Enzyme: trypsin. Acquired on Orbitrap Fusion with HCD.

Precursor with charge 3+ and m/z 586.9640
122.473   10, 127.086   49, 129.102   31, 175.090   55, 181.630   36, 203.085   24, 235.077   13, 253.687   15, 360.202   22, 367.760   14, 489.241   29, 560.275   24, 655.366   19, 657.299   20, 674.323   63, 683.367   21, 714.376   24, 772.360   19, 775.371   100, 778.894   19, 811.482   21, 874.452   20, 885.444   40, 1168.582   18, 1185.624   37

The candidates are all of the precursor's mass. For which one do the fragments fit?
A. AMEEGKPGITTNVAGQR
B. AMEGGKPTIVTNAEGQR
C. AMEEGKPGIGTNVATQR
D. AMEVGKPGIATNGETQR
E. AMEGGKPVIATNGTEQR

Option B: AMEGGKPTIVTNAEGQR.

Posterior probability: 99%
Interpreted peaks: 360.202 (y3), 489.241 (y4), 560.275 (y5), 674.323 (y6), 775.371 (y7), 874.452 (y8), 1185.624 (y11), 714.376 (y14^2), 778.894 (y15^2), 203.085 (b2), 772.360 (b8), 885.444 (b9), 657.299 (y6-NH3), 1168.582 (y11-NH3), 175.090 (a2)